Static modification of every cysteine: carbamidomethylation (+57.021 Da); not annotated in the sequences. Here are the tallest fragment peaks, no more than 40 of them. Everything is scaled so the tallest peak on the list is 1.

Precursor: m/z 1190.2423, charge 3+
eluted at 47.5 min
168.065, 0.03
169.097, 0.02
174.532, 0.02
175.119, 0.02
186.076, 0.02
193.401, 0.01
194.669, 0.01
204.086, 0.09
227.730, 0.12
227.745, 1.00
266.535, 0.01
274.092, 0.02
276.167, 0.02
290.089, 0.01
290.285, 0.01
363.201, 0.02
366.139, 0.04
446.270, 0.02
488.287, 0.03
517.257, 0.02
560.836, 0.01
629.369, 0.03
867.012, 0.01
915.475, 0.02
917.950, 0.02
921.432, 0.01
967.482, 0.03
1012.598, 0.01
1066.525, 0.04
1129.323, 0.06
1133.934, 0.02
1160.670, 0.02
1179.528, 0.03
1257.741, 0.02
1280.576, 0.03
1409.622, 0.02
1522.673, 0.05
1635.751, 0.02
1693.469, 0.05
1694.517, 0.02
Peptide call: EAQLMTLQNTSEFDILVIGGGATGCGCALDAVTR (0.60)
Measured neutral mass: 3567.705 Da
Peak identities: 175.12 y1, 276.17 y2, 446.27 y4, 1179.53 y11, 1280.58 y12, 1522.67 y16, 1635.75 y17

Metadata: The enzyme used for digestion was trypsin. Fragmentation was done with HCD.